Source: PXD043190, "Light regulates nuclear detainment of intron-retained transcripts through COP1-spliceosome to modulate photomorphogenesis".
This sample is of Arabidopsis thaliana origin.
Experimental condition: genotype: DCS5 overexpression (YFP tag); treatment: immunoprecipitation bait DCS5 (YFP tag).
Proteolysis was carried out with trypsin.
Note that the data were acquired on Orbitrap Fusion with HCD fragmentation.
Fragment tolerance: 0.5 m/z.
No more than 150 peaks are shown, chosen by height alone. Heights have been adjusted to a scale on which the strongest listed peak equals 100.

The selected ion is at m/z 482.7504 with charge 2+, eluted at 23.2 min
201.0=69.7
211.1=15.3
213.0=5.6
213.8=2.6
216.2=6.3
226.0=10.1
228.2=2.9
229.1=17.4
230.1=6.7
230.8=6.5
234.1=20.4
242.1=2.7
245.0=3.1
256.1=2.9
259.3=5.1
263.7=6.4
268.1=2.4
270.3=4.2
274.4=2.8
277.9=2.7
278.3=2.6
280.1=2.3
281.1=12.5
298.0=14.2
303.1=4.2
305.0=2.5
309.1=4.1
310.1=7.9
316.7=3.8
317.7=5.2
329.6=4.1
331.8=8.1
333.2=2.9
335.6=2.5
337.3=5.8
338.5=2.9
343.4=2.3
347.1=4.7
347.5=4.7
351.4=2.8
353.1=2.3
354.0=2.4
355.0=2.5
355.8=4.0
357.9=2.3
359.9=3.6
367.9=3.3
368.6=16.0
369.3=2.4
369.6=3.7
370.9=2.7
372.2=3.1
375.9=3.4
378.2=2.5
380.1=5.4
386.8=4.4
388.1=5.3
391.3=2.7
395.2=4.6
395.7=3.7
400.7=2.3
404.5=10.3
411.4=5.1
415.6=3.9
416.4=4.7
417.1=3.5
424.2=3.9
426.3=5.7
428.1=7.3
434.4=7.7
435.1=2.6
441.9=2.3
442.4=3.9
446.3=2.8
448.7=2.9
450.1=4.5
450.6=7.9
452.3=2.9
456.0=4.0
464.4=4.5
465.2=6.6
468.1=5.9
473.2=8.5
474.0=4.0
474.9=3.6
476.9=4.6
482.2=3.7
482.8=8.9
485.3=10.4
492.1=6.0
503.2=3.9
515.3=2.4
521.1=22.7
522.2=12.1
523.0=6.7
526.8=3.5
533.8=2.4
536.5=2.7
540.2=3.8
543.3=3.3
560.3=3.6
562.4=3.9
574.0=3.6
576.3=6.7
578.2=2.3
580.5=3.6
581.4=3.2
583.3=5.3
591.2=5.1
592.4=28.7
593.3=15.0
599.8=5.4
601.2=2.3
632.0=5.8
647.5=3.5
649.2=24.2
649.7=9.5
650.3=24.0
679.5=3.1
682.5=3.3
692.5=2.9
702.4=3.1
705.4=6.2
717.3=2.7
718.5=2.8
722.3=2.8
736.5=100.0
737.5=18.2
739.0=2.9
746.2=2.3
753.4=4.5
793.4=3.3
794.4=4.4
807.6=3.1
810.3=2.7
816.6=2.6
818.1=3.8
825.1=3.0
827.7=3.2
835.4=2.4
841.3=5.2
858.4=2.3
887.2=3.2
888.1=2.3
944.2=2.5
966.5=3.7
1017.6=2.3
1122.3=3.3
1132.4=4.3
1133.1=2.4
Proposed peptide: EVSGASSLSK (secure)
Chemical formula: C39H69N11O17; Calculated monoisotopic mass: 963.4873 Da; Share of listed intensity explained: 37%; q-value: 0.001; Taxon: Arabidopsis thaliana; Measured neutral mass: 963.486 Da; Peptide ends: one end was not made by the enzyme
Ions assigned: 201.0 [a2], 211.1 [b2-H2O], 229.1 [b2], 234.1 [y2], 298.0 [b3-H2O], 368.6 [y8^2], 521.1 [y5], 592.4 [y6], 593.3 [y6 isotope], 649.2 [y7], 736.5 [y8], 737.5 [y8 isotope]